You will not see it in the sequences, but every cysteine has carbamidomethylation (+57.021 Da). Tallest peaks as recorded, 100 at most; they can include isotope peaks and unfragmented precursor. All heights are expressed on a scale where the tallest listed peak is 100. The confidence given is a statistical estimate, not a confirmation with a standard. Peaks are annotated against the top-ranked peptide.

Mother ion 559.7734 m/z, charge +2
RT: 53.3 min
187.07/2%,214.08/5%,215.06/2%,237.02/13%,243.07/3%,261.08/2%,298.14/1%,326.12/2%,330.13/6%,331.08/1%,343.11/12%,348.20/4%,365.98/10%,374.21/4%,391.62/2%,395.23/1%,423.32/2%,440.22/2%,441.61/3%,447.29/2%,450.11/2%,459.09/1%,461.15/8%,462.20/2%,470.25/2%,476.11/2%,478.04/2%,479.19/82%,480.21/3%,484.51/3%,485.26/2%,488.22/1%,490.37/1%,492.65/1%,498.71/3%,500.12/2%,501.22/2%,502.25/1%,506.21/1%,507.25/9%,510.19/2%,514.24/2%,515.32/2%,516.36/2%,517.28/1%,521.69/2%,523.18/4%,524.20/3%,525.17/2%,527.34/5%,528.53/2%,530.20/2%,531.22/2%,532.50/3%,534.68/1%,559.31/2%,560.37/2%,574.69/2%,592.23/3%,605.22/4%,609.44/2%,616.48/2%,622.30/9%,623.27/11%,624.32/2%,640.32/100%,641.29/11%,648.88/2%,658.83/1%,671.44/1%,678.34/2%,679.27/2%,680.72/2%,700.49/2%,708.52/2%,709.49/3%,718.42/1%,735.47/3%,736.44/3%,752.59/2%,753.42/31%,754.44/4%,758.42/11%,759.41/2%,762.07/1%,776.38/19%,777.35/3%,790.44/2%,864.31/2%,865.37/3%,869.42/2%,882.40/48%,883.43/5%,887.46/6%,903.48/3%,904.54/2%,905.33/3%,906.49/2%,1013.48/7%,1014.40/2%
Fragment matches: 237.02 y2+ +MS, 365.98 y3+ +E, 479.19 y4+ +L, 592.23 y5+ +I, 679.27 y6+ +S, 776.38 y7+ +P, 905.33 y8+ +E, 214.08 b2+ +VN, 343.11 b3+ +E, 440.22 b4+ +P, 527.34 b5+ +S, 640.32 b6+ +I, 753.42 b7+ +L, 882.40 b8+ +E, 1013.48 b9+ +M, 461.15 y4-H2O+, 758.42 y7-H2O+, 887.46 y8-H2O+, 622.30 b6-H2O+, 623.27 b6-NH3+, 735.47 b7-H2O+, 865.37 b8-NH3+, 462.20 y4-H2O+ iso1, 480.21 y4+ iso1, 624.32 b6-NH3+ iso1, 641.29 b6+ iso1, 754.44 b7+ iso1, 759.41 y7-H2O+ iso1, 777.35 y7+ iso1, 883.43 b8+ iso1, 906.49 y8+ iso1, 1014.40 b9+ iso1
Best hit: VNEPSILEMS
Match probability: 99%
Modified residues: none | Molecular formula: C47H79N11O18S | Precursor mass error: -0.2 ppm | Share of listed intensity explained: 74% | Bond coverage: 8 of 9 | Protein match: Apolipoprotein L1 (APOL1, O14791) | Species: Homo sapiens | Cleavage: one end was not made by the enzyme | Residues whose order the peaks leave open: V1-N2

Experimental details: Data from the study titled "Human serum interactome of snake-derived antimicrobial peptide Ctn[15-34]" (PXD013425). The sample under study is from Homo sapiens. Recorded for this sample: material: serum; extract: affinity purification. Proteins were subjected to digestion with trypsin. MS instrument: LTQ Orbitrap Velos | fragmentation: CID. MS2 resolution: low (0.5 m/z tolerance).